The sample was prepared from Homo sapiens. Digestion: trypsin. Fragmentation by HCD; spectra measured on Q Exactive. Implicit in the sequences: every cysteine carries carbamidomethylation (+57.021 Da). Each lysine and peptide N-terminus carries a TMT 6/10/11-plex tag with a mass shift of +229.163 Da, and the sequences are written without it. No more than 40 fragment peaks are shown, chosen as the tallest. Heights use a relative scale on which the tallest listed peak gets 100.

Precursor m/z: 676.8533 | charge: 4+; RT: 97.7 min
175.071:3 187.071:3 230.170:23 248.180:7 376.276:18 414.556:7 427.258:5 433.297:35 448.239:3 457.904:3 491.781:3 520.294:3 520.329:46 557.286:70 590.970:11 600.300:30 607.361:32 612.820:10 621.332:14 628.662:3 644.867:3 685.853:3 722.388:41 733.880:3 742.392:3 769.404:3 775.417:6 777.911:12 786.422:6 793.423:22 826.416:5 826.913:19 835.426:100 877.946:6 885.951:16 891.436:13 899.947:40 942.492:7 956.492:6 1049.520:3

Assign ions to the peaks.
376.276 -> y1 +K; 433.297 -> y2 +G; 520.329 -> y3 +S; 607.361 -> y4 +S; 722.388 -> y5 +N(deam); 793.423 -> y6 +A; 621.332 -> b8 2+; 414.556 -> b8 3+; 685.853 -> b9 2+ +E; 742.392 -> b10 2+ +L; 777.911 -> b11 2+ +A; 835.426 -> b12 2+ +D; 557.286 -> b12 3+; 899.947 -> b13 2+ +E; 600.300 -> b13 3+; 956.492 -> b14 2+ +I; 1049.520 -> b16 2+ +AN(deam); 775.417 -> y6-H2O; 612.820 -> b8-NH3 2+; 733.880 -> b10-NH3 2+; 769.404 -> b11-NH3 2+; 826.416 -> b12-H2O 2+; 826.913 -> b12-NH3 2+; 891.436 -> b13-NH3 2+; 175.071 -> internal SS; 187.071 -> internal AD; 230.170 -> whole tag

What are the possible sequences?
RQAQQERDELADEIAN(deam)SSGK
Conf.: near certain